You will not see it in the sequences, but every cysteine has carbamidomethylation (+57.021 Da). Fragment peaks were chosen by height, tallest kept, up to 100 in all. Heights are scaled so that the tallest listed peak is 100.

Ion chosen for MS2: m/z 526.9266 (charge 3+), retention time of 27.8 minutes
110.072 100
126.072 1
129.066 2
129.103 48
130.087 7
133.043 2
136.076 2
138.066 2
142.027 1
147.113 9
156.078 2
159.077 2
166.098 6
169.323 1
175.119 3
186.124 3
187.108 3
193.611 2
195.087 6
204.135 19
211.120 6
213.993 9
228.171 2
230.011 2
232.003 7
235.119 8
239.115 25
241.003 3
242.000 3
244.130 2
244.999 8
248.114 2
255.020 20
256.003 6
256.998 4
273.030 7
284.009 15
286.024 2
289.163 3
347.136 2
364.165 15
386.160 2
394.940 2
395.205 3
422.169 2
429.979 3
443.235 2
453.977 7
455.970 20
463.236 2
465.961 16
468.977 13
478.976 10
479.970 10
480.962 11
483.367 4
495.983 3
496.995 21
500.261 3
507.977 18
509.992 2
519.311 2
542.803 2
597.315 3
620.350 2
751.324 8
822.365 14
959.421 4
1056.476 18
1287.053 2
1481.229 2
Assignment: HTGVKPHACQVCGK
Confidence in the match: 99%
Modified residues: only the fixed ones
Molecular formula: C65H107N23O19S2
Monoisotopic mass: 1577.7555 Da
Precursor error: +1.6 ppm
Matched intensity: 52%
Protein: Zinc finger and BTB domain-containing protein 11 (ZBTB11, O95625)
Position in protein: 673-686
Taxon: Homo sapiens
Order taken from the database: H1-T2, G3-V4, C9-Q10
Interpreted peaks:
147.113  y1
204.135  y2
364.165  y3
463.236  y4
751.324  y6
822.365  y7
959.421  y8
1056.476  y9
239.115  b2
395.205  b4
620.350  b6
129.103  y1-H2O
130.087  y1-NH3
186.124  y2-H2O
187.108  y2-NH3
347.136  y3-NH3
211.120  a2
159.077  int. TG
228.171  int. VK
235.119  int. PH
110.072  immonium H
133.043  immonium C(cam)

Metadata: Species sampled: Homo sapiens. The sample: strain: HEK293T; material: cells; method: Q Exactive, data-dependent MS/MS. Digestion: trypsin. Fragmentation was carried out by HCD.